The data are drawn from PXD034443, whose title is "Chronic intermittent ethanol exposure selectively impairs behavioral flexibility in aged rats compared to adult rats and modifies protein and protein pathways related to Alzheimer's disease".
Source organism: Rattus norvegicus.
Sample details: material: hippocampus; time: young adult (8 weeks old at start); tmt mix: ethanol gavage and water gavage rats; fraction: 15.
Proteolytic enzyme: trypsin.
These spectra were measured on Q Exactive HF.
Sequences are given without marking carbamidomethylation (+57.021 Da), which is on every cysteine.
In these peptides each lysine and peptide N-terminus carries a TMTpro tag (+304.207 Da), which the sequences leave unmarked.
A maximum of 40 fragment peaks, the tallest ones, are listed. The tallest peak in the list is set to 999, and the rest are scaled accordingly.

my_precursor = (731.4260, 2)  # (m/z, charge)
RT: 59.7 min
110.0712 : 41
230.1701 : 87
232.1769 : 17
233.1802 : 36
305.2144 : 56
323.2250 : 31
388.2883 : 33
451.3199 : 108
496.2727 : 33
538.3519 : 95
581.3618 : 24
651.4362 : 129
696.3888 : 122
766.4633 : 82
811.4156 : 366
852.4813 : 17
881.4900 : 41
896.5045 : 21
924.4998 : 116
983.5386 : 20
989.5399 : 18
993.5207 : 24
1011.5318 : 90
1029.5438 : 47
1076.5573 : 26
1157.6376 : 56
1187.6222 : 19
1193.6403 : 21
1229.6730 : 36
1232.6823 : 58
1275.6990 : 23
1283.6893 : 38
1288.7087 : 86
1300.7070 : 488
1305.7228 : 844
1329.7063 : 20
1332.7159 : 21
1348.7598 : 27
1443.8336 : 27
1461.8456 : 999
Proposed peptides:
1) IDYDLSK: possible, 45%
2) IDYDSLK: unlikely, 15%
3) IYDDSLK: unlikely, 15%
Measured neutral mass: 1460.837 Da
Marked peaks (best match):
ion	m/z
intact tag	305.2144
y1	451.3199
y2	538.3519
y3	651.4362
b3	696.3888
y4	766.4633
b4	811.4156
a5	896.5045
b5	924.4998
a6	983.5386
b6-H2O	993.5207
b6	1011.5318
precursor	1461.8456